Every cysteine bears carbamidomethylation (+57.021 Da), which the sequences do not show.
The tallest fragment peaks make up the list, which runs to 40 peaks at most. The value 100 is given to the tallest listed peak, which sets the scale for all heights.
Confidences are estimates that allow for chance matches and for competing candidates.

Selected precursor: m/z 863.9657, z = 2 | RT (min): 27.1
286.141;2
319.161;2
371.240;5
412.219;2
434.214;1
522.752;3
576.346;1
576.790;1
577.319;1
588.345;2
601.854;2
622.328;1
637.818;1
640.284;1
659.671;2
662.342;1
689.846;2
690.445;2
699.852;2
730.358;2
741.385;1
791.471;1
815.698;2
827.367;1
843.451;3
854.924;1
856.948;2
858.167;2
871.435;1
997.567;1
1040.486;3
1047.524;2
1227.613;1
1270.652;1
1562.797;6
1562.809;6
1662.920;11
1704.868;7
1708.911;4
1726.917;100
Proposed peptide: TIRPM[+15.9949]DHATILESVK
How sure: 0.90
Modifications: oxidation on M5; Elemental formula: C74H127N21O24S; Theoretical neutral mass: 1725.9084 Da; Precursor error: +4.9 ppm; Share of listed intensity explained: 61%
Peak identities:
286.141;2 (?)
319.161;2 (?)
371.240;5 (b3+)
412.219;2 (?)
434.214;1 (b7++)
522.752;3 (?)
576.346;1 (?)
576.790;1 (b10++)
577.319;1 (?)
588.345;2 (?)
601.854;2 (?)
622.328;1 (?)
637.818;1 (?)
640.284;1 (?)
659.671;2 (?)
662.342;1 (?)
689.846;2 (?)
690.445;2 (?)
699.852;2 (?)
730.358;2 (b6+)
741.385;1 (b13++)
791.471;1 (?)
815.698;2 (?)
827.367;1 (?)
843.451;3 (?)
854.924;1 (?)
856.948;2 (?)
858.167;2 (?)
871.435;1 (?)
997.567;1 (y9+)
1040.486;3 (?)
1047.524;2 (?)
1227.613;1 (?)
1270.652;1 (?)
1562.797;6 (b14-H2O+)
1562.809;6 (?)
1662.920;11 (?)
1704.868;7 (?)
1708.911;4 (?)
1726.917;100 (parent+)

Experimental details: Sample from Caulobacter vibrioides NA1000. Recorded for this sample: strain: NA1000; material: whole cells. Protease used: trypsin. What were the spectra measured on? timsTOF Pro.